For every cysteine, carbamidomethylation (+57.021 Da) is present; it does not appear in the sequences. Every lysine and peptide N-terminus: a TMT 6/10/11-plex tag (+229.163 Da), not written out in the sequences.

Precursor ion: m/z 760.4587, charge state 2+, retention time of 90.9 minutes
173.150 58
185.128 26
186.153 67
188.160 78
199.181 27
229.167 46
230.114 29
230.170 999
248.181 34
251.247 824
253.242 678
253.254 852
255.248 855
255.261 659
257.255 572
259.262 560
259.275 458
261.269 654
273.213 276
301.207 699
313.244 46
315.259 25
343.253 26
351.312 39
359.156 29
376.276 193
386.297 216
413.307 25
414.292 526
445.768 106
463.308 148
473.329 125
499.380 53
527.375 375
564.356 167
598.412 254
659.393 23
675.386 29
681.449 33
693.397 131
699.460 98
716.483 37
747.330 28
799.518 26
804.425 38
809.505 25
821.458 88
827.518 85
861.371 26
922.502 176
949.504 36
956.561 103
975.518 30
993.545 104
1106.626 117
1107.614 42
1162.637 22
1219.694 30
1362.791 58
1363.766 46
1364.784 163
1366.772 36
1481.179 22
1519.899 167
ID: AILATQETSK (confident)
Elemental formula: C61[13C]8H120N14[15N]2O21
Monoisotopic mass: 1518.9023 Da
Error: +0.4 ppm
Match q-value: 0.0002
Taxon: Mytilus galloprovincialis
Neutral mass: 1518.903 Da
Residues the ladder does not order: none
Fragment assignments: 230.17 whole tag | 273.21 a1+ | 301.21 b1+ | 359.16 int(TQE) | 376.28 y1+ | 386.30 a2+ | 414.29 b2+ | 463.31 y2+ | 499.38 a3+ | 527.38 b3+ | 564.36 y3+ | 598.41 b4+ | 675.39 y4-H2O+ | 681.45 b5-H2O+ | 693.40 y4+ | 699.46 b5+ | 804.43 y5-NH3+ | 809.51 b6-H2O+ | 821.46 y5+ | 827.52 b6+ | 922.50 y6+ | 956.56 b7+ | 993.55 y7+ | 1106.63 y8+

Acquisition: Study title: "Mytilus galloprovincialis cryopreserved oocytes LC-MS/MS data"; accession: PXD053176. Derived from Mytilus galloprovincialis. Sample details: material: oocytes; multiplexed conditions: seawater control, DMSO 1.5 M, ethylene glycol 1.5 M, each cryoprotectant with flash freezing or monitored slow freezing; fraction: 5. The enzyme used for digestion was trypsin. Measurements were performed with LTQ Orbitrap Elite as the instrument.